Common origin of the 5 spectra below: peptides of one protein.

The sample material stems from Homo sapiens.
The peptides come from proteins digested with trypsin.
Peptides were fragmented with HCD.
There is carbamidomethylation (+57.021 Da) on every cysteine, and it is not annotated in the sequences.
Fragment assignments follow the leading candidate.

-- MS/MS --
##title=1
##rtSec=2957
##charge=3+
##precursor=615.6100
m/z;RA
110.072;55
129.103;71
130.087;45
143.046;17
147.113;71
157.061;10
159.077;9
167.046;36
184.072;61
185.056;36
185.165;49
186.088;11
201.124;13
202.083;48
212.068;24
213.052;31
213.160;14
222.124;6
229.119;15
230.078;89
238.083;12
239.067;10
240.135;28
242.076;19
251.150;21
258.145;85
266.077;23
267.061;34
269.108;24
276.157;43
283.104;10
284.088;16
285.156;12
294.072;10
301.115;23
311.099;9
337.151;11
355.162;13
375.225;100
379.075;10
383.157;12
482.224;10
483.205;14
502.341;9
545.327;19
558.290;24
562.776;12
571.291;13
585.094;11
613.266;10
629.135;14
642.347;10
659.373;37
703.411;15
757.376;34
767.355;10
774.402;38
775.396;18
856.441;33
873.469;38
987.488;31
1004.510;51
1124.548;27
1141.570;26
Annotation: [(110.072, "imm. H"), (129.103, "y1-H2O"), (130.087, "y1-NH3"), (147.113, "y1"), (185.165, "IV-CO internal"), (186.088, "AN internal"), (201.124, "VE-CO internal"), (202.083, "a2"), (212.068, "b2-H2O"), (213.052, "b2-NH3"), (213.160, "IV internal"), (229.119, "VE internal"), (230.078, "b2"), (251.150, "IH internal"), (258.145, "y2-H2O"), (276.157, "y2"), (283.104, "b3-H2O"), (284.088, "b3-NH3"), (285.156, "NGI internal"), (301.115, "b3"), (375.225, "y3"), (545.327, "y5"), (642.347, "y6-NH3"), (659.373, "y6"), (757.376, "y7-NH3"), (774.402, "y7"), (856.441, "y8-NH3"), (873.469, "y8")]
Top candidate: NDANCIHM[+15.9949]VDNGIVEK
Match confidence: 0.90

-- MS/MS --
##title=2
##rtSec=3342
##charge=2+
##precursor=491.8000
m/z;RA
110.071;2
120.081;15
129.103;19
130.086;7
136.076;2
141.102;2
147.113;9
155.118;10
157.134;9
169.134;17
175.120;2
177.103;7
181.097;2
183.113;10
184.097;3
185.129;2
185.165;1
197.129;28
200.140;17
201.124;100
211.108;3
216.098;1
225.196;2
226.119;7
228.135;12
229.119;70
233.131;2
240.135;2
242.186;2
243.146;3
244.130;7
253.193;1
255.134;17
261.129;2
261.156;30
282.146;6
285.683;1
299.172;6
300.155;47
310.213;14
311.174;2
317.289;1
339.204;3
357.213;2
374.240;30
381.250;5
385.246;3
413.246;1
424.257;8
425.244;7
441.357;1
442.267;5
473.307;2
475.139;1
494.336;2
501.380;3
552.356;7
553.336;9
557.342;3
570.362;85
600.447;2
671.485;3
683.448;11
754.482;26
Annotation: [(129.103, "y1-H2O"), (130.086, "y1-NH3"), (147.113, "y1"), (157.134, "LA-CO internal"), (169.134, "PV-CO internal"), (185.129, "LA internal"), (197.129, "PV internal"), (200.140, "IN-CO internal"), (201.124, "a2"), (211.108, "b2-H2O"), (228.135, "IN internal"), (229.119, "b2"), (243.146, "y2-H2O"), (244.130, "y2-NH3"), (261.156, "y2"), (282.146, "b3-H2O"), (285.683, "y5++"), (300.155, "b3"), (310.213, "IPV internal"), (357.213, "y3-NH3"), (374.240, "y3"), (381.250, "AIPV internal"), (424.257, "PVIN internal"), (473.307, "y4"), (553.336, "y5-NH3"), (570.362, "y5"), (683.448, "y6"), (754.482, "y7")]
Top candidate: N[+0.9840]LAIPVINK
Match confidence: 0.99

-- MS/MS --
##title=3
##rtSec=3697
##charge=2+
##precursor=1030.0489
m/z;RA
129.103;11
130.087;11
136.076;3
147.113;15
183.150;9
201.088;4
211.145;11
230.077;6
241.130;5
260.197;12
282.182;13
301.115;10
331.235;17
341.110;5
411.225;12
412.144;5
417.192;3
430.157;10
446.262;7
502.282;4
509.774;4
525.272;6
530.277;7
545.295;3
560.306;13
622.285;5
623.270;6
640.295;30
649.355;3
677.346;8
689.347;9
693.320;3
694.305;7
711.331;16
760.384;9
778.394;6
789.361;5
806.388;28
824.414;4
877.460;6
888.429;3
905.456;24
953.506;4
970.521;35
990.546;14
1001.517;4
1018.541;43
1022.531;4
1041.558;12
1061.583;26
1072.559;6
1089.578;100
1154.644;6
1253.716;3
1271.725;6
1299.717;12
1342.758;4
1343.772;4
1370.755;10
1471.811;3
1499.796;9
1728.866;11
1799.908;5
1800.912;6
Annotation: [(129.103, "y1-H2O"), (130.087, "y1-NH3"), (147.113, "y1"), (183.150, "PL-CO internal"), (201.088, "AE internal"), (211.145, "PL internal"), (230.077, "ND internal"), (260.197, "y2"), (282.182, "LAP internal"), (301.115, "NDA internal"), (331.235, "y3"), (411.225, "PLAE internal"), (417.192, "b3"), (430.157, "AEND internal"), (446.262, "y4"), (502.282, "a4"), (530.277, "b4"), (545.295, "b9++"), (560.306, "y5"), (640.295, "PLAEND internal"), (649.355, "a5"), (677.346, "b5"), (689.347, "y6"), (760.384, "y7"), (778.394, "a6"), (789.361, "b6-NH3"), (806.388, "b6"), (877.460, "a7"), (888.429, "b7-NH3"), (905.456, "b7"), (970.521, "y9"), (990.546, "a8"), (1001.517, "b8-NH3"), (1018.541, "b8"), (1041.558, "y10"), (1061.583, "a9"), (1072.559, "b9-NH3"), (1089.578, "b9"), (1154.644, "y11"), (1253.716, "y12"), (1271.725, "a11"), (1299.717, "b11"), (1342.758, "a12"), (1343.772, "a12 isotope"), (1370.755, "b12"), (1499.796, "b13"), (1728.866, "b15"), (1799.908, "b16"), (1800.912, "b16 isotope")]
Top candidate: REMIFEVLAPLAENDAIK
Match confidence: 0.99

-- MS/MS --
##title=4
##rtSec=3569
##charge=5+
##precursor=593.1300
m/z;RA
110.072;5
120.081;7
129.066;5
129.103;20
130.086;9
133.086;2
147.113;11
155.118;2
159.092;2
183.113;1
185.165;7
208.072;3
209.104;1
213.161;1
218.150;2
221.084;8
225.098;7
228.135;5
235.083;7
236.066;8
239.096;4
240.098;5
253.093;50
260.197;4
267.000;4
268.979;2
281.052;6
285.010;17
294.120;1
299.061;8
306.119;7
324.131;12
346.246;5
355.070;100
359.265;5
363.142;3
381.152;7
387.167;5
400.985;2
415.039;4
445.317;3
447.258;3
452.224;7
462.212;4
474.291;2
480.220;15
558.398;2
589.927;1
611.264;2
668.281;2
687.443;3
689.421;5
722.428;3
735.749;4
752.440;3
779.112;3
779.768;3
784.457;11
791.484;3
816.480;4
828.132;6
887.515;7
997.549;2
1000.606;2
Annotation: [(110.072, "imm. H"), (129.066, "AG internal"), (129.103, "y1-H2O"), (130.086, "y1-NH3"), (147.113, "y1"), (185.165, "VI-CO internal"), (209.104, "HA internal"), (213.161, "VI internal"), (225.098, "a2"), (228.135, "AGV internal"), (235.083, "b2-H2O"), (253.093, "b2"), (260.197, "y2"), (306.119, "b3-H2O"), (324.131, "b3"), (359.265, "y3"), (363.142, "b4-H2O"), (381.152, "b4"), (452.224, "a5"), (462.212, "b5-H2O"), (474.291, "y4"), (480.220, "b5"), (611.264, "b6"), (668.281, "b7"), (689.421, "y6"), (722.428, "y19+++"), (784.457, "y21+++"), (791.484, "y14++"), (828.132, "y22+++"), (887.515, "y8-NH3")]
Top candidate: DHAGVMGESNRLLSALIRHSKSKDVIK
Match confidence: 0.99

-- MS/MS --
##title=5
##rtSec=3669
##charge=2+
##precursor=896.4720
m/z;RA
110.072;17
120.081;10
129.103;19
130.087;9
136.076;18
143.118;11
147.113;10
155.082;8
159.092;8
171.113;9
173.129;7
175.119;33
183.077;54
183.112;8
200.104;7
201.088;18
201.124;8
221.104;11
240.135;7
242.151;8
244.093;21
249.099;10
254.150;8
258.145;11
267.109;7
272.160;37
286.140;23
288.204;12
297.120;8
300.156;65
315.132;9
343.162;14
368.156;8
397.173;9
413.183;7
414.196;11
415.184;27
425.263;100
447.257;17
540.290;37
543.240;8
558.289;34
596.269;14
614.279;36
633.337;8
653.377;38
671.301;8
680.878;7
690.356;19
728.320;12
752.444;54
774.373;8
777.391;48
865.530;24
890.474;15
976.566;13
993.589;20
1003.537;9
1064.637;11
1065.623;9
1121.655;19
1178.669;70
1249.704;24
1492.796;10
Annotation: [(110.072, "imm. H"), (143.118, "AV-CO internal"), (171.113, "AV internal"), (175.119, "y1"), (183.077, "b2-H2O"), (200.104, "QA internal"), (201.088, "b2"), (242.151, "QI internal"), (244.093, "DQ internal"), (272.160, "a3"), (286.140, "AVD internal"), (288.204, "y2"), (300.156, "b3"), (315.132, "DQA internal"), (343.162, "VDQ internal"), (397.173, "b4-H2O"), (415.184, "b4"), (425.263, "y3"), (540.290, "y4"), (543.240, "b5"), (596.269, "b6-H2O"), (614.279, "b6"), (653.377, "y5"), (671.301, "b7"), (680.878, "y13-NH3++"), (728.320, "b8"), (752.444, "y6"), (865.530, "y7"), (976.566, "y8-NH3"), (993.589, "y8"), (1121.655, "y10"), (1178.669, "y11"), (1249.704, "y12"), (1492.796, "y14")]
Top candidate: [+42.0106]-SAVDQAGGAQIVIDHLR
Match confidence: 0.99

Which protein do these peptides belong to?
Rap1 GTPase-GDP dissociation stimulator 1 (RAP1GDS1, P52306).

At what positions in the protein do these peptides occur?
SAVDQAGGAQIVIDHLR (125-141), REMIFEVLAPLAENDAIK (241-258), NDANCIHMVDNGIVEK (346-361), NLAIPVINK (387-395), DHAGVMGESNRLLSALIRHSKSKDVIK (458-484).

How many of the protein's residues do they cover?
87/607 residues (14%).